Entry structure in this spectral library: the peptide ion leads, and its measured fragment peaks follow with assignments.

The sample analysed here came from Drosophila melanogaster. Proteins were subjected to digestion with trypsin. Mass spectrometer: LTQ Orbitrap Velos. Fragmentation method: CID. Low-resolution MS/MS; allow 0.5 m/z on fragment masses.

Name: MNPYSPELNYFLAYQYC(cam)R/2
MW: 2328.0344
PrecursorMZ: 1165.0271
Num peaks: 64
498.23 42 y3
576.28 31 b5-17
593.37 31 b5
626.36 73 y4
639.47 35
710.52 32
789.41 220 y5
790.38 84 y5 isotope
860.43 274 y6
861.46 123 y6 isotope
862.56 27
869.22 102 y13(2+)
903.69 61
910.55 35
912.72 45
915.53 25 b8-17
935.02 69
973.48 172 y7
974.44 89 y7 isotope
1028.06 137
1033.70 116 y16-18(2+)
1034.57 50
1042.71 999 y16(2+)
1043.49 209
1044.24 25
1057.92 26
1094.77 27
1099.72 25 y17(2+)
1120.49 235 y8
1121.55 121 y8 isotope
1122.55 42
1130.46 40
1185.68 45
1283.63 119 y9
1284.67 74 y9 isotope
1296.58 24
1300.54 73
1301.55 37
1339.56 26 b11-17
1397.65 185 y10
1398.67 130 y10 isotope
1399.59 46
1411.63 31
1429.59 103
1430.57 46
1452.70 37 b12-17
1469.72 46 b12
1510.73 101 y11
1511.65 60 y11 isotope
1528.70 43
1529.76 24
1540.73 45 b13
1541.68 30 b13 isotope
1621.69 23 y12-18
1639.76 25 y12
1703.88 24 b14
1736.90 473 y13
1737.87 453 y13 isotope
1738.89 169
1823.88 125 y14
1824.94 127 y14 isotope
1825.84 48
1868.93 64
1869.84 52
Estimated confidence: secure, 99%

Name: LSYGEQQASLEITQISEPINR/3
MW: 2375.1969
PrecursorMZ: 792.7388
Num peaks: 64
499.32 747 y4
500.33 125 y4 isotope
530.03 61
585.38 65
603.98 91 b11(2+)
628.37 409 y5
629.40 90 y5 isotope
660.42 165 b12(2+)
693.18 63
698.37 95
701.94 191 b13-18(2+)
706.64 56
710.96 218 b13(2+)
715.41 853 y6
716.50 199 y6 isotope
728.29 54
731.56 84
740.49 73
752.65 86
757.11 112
758.05 84
760.17 60
806.56 74 b7
817.84 57
822.53 128 b15-18(2+)
828.48 347 y7
829.56 118 y7 isotope
831.61 999 b15(2+)
832.43 164
859.49 74 b8-18
865.85 105 b16-18(2+)
871.52 54
874.75 219
875.52 250
877.39 216 b8
878.36 72 b8 isotope
896.64 57
907.45 301
930.65 331 b17-18(2+)
931.51 72
939.57 323 b17(2+)
940.60 90
956.49 90 y8
957.47 83
964.32 99 b9
968.56 54
983.50 61
984.41 56
1024.60 54
1046.80 79
1057.59 85 y9
1058.55 65 y9 isotope
1059.50 127 b10-18
1060.39 74 b10-18 isotope
1077.45 187 b10
1078.55 93 b10 isotope
1102.16 68
1206.48 229 b11
1207.49 108 b11 isotope
1208.81 98
1209.64 87
1319.58 142 b12
1320.62 55 b12 isotope
1548.66 58 b14
Estimated confidence: secure, 99%

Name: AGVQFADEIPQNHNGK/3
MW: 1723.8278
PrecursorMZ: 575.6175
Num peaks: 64
228.25 47
245.24 18
356.27 31 b4
389.63 25
397.87 180 y7(2+)
454.40 102 y8(2+)
458.33 30
475.34 26
489.31 19
494.11 232 y13-18(3+)
500.05 80 y13(3+)
503.27 41 b5
510.11 47
512.41 17
517.16 18
518.59 50
519.26 67
527.32 59
529.46 21
530.38 29
531.35 22
532.98 214 y14(3+)
533.84 40
535.04 19
536.98 20
540.17 18
542.86 19
545.34 28
546.25 45
548.11 19
602.95 31
611.94 386 y11(2+)
612.80 36
618.34 41
641.11 21
642.54 23
656.57 35
676.63 42
680.19 20
685.49 999 y12(2+)
686.33 139
687.38 19
697.36 22 y6
698.36 21
704.24 27
725.58 34
727.27 22
728.45 19
731.52 28
732.58 27
740.90 578
741.90 70
749.53 664 y13(2+)
750.35 116
777.37 31
794.33 271 y7
795.40 68 y7 isotope
799.13 65 y14(2+)
818.41 53 b8
819.41 24 b8 isotope
827.57 74 y15(2+)
828.49 25
894.57 33
931.42 25 b9
Estimated confidence: secure, 99%

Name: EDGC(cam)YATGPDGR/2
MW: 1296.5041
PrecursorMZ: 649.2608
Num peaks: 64
232.31 97 y2
235.20 57
252.20 81
283.23 52
353.23 55
365.27 91
416.26 64
444.25 358 y4
445.23 59 y4 isotope
462.24 48 b4
488.24 64
501.30 959 y5
502.30 152 y5 isotope
516.19 207
517.21 42
518.25 116 y10-18(2+)
579.14 115
584.33 50 y6-18
587.28 46
588.48 43
592.42 122
595.52 52
596.48 108
597.34 71
600.57 43
602.33 999 y6
603.31 225 y6 isotope
605.34 51
607.13 225 b5-18
608.28 106 b5-18 isotope
609.29 97
610.13 53
613.62 180
614.46 249
615.50 55
616.49 48
617.62 62
618.54 76
622.45 92
623.46 84
655.35 149 y7-18
673.38 696 y7
674.37 152 y7 isotope
678.23 157 b6-18
679.29 55 b6-18 isotope
696.28 70 b6
761.30 147
762.38 48
779.24 340 b7-18
780.32 130 b7-18 isotope
797.34 101 b7
818.39 166 y8-18
819.38 43
836.41 474 y8
837.39 163 y8 isotope
862.41 124
863.49 61
933.44 277 b9-18
934.41 124 b9-18 isotope
1030.32 46
1046.50 195
1047.53 81
1053.42 65 y10
1066.39 54 b10
Estimated confidence: secure, 99%

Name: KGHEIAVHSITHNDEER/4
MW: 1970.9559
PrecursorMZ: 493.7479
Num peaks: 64
304.35 285 y2
368.40 135 b7(2+)
400.38 171
406.51 193
407.70 418
413.54 632 y10(3+)
414.59 145
417.44 118
422.73 184
428.50 296
433.28 256 y3
436.73 212 b8(2+)
437.61 188
439.30 110
440.58 114
443.25 213
446.39 182
447.83 432
450.69 145
451.41 139
452.46 223
453.51 147
458.99 157
461.95 301
464.13 237
467.59 166
507.56 171 y8(2+)
508.44 230
514.21 258
538.53 110
542.02 239
544.89 128
548.27 314 y4
549.45 136 y4 isotope
550.82 999 y9(2+) or y14(3+)
551.70 122
556.98 283
578.61 273
587.49 211 b11(2+)
590.49 227
591.46 119
594.51 117
596.34 388 y15(3+)
597.25 142
603.87 382
607.27 111
609.50 224
610.52 361
615.47 945 y16(3+)
616.10 307
619.50 688 y10(2+)
620.38 130
636.35 164 b6
645.45 109
654.33 164
655.62 148
662.28 395 y5
663.31 115 y5 isotope
668.71 116
704.62 227
735.44 173 b7
761.08 136 y13(2+)
825.58 248 y14(2+)
900.40 128 y7
Estimated confidence: secure, 99%

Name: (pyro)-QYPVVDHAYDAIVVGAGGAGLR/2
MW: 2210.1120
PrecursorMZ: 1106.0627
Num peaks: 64
471.25 78 b4
530.34 126 y6
658.44 567 y8
659.46 180 y8 isotope
757.53 550 y9
758.52 213 y9 isotope
763.85 134 y16(2+)
764.65 134
794.38 123 a7
821.83 176
822.52 360 b7
823.47 123 b7 isotope
856.60 731 y10
857.57 305 y10 isotope
871.24 148 y18(2+)
885.57 85
893.41 375 b8
894.49 181 b8 isotope
895.58 80
960.32 134
969.00 390 y20(2+)
969.68 659 y11
970.74 178 y11 isotope
1040.62 862 y12
1041.62 425 y12 isotope
1042.53 135
1051.98 79
1056.64 240 b9
1057.55 120 b9 isotope
1068.72 86
1073.68 123
1155.68 516 y13
1156.67 348 y13 isotope
1157.72 99
1171.51 527 b10
1172.53 304 b10 isotope
1173.67 110
1181.30 83
1242.52 384 b11
1243.52 178 b11 isotope
1279.92 81
1318.75 999 y14
1319.78 673 y14 isotope
1320.82 159
1327.82 80
1337.33 101
1355.67 428 b12
1356.65 278 b12 isotope
1357.67 131
1389.75 825 y15
1390.77 471 y15 isotope
1391.86 133
1437.60 78 b13-17
1454.72 270 b13
1455.77 262 b13 isotope
1526.81 259 y16
1527.86 208 y16 isotope
1553.83 263 b14
1554.82 222 b14 isotope
1555.86 98
1641.88 420 y17
1642.95 203 y17 isotope
1643.89 84
1741.01 80 y18
Estimated confidence: secure, 99%